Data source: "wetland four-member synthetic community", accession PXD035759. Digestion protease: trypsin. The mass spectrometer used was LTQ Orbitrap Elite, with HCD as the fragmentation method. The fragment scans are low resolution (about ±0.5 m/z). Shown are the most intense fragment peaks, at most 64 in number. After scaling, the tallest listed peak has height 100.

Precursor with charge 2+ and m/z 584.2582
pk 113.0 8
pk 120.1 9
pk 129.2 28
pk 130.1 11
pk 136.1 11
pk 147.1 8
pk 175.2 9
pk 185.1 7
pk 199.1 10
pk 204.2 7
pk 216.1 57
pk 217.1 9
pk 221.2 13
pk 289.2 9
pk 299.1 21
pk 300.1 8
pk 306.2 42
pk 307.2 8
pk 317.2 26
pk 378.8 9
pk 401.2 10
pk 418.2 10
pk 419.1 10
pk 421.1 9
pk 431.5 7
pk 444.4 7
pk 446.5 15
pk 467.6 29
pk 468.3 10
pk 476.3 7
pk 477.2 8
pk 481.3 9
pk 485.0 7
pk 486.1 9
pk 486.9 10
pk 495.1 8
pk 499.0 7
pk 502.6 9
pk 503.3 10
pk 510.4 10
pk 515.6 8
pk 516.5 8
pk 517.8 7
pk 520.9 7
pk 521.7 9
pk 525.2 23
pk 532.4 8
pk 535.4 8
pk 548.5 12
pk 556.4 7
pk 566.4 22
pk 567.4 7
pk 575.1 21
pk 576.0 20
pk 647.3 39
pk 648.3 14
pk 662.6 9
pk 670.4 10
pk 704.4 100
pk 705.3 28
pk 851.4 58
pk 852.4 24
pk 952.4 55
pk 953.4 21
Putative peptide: TNTFGPEDMR
Match confidence: 99%
Chemical formula: C48H74N14O18S
Error: -0.7 ppm
Intensity explained: 52%
Bond coverage: 7 of 9
Protein: Radical SAM domain protein (Ccel_2351, B8I5E9)
Residues: 392-401
Species: Ruminiclostridium cellulolyticum
Measured neutral mass: 1166.502 Da
Order not fixed by the main ion series: T1-N2, P6-E7
What each peak is:
704.4 → y6
851.4 → y7
216.1 → b2
952.4 → y8
306.2 → y2
647.3 → y5
705.3 → y6 13C
317.2 → b3
852.4 → y7 13C
953.4 → y8 13C
299.1 → b3-H2O
648.3 → y5 13C
503.3 → b5-H2O
199.1 → b2-NH3
175.2 → y1
421.1 → y3
289.2 → a3 or y2-NH3
120.1 → F immonium